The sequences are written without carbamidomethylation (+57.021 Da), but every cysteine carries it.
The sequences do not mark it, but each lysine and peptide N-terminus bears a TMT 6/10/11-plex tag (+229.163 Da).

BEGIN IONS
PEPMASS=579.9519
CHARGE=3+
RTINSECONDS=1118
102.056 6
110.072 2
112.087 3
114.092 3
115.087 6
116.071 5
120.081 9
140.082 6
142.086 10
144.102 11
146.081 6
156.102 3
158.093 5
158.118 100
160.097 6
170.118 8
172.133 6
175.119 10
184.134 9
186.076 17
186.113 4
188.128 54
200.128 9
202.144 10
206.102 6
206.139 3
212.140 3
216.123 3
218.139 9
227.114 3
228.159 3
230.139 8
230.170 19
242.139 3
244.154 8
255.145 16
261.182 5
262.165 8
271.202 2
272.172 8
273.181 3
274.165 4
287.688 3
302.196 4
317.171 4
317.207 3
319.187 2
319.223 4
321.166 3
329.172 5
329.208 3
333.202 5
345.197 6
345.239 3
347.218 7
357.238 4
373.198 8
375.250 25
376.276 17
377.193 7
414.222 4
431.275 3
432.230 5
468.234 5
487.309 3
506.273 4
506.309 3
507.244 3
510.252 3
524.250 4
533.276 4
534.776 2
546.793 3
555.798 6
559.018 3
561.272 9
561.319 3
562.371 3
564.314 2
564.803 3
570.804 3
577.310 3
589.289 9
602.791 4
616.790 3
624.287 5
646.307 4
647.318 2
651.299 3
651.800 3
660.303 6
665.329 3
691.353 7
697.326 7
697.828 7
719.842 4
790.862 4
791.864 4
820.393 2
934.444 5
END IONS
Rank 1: DSESRNENASFPR (0.99)
Modified residues: only the fixed ones
Elemental formula: C68[13C]4H113N22[15N]O27
Precursor mass error: +3.3 ppm
Intensity explained: 24%
Protein match: Reticulon-4 (Rtn4, Q99P72)
Location: 417-429
Organism: Mus musculus
Measured neutral mass: 1736.834 Da
Order not fixed by the main ion series: S4-R5
Peak labels: 230.17 intact tag | 255.15 y2-NH3+ | 175.12 y1+ | 589.29 y10++ | 561.27 b3+ | 120.08 immonium F | 272.17 y2+ | 697.83 y12++ iso1 | 691.35 y6+ | 697.33 y12++ | 345.20 b1+ | 102.06 immonium E | 660.30 b10++ | 432.23 b2+ | 158.09 y1-NH3+ | 934.44 y8+ | 414.22 b2-H2O+ | 506.27 y4+ | 533.28 a3+ | 524.25 b7++ | 616.79 b9++ | 112.09 immonium R-NH3 | 651.80 b10-H2O++ iso1 | 577.31 y5+ | 651.30 b10-H2O++ | 820.39 y7+

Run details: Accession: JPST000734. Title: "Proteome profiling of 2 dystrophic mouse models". The sample was obtained from Mus musculus. Recorded for this sample: strain: C57BL/6 background; material: tibialis anterior muscle; health: mixed: healthy and Duchenne muscular dystrophy models; time: 16 weeks of age; multiplexed genotypes: wild type, mdx, mdx52 (3 mice each); fraction: IEF fraction 53. The digestion used trypsin. Setup: Q Exactive, HCD.